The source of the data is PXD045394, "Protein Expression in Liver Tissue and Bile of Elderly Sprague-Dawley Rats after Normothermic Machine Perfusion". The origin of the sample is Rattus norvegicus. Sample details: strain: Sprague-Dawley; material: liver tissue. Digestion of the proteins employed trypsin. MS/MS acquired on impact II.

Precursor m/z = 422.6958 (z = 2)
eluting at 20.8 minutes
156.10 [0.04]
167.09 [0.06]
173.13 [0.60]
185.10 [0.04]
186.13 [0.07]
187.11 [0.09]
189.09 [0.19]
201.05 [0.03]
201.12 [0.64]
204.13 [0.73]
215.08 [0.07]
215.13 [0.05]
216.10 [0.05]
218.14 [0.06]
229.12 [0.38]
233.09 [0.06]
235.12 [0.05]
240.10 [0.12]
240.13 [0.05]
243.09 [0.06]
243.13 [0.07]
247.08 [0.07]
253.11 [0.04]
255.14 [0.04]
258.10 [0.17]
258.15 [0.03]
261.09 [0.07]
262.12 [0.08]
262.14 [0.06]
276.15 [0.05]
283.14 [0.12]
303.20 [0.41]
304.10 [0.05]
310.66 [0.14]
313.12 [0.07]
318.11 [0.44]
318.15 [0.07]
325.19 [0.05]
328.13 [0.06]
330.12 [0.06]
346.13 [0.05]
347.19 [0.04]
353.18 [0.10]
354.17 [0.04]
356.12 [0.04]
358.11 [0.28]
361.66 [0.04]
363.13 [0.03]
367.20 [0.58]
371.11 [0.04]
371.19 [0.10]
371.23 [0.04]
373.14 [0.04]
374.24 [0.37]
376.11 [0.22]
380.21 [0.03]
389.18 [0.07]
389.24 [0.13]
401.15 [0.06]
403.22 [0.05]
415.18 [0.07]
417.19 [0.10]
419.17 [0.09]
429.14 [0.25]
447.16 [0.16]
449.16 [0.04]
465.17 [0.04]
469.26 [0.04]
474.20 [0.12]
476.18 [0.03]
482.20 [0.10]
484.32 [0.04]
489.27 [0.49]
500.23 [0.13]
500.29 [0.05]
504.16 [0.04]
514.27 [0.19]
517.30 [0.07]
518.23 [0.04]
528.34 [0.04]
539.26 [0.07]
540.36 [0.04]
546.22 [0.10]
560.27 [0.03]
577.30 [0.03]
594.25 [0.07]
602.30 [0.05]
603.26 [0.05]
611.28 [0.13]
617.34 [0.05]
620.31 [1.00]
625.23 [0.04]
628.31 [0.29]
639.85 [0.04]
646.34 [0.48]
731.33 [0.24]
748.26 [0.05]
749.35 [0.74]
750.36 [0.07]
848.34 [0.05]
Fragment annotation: 204.13 = y2 | 367.20 = y3 | 514.27 = y4 | 628.31 = y5 | 186.13 = y2-H2O | 187.11 = y2-NH3 | 611.28 = y5-NH3 | 313.12 = b3-H2O | 189.09 = a2
Call: DTNFYGK
How sure: very high, 98%
Formula: C38H53N9O13
Theoretical neutral mass: 843.3763 Da
Precursor error: +0.9 ppm
Organism: Rattus norvegicus
Precursor neutral mass: 843.377 Da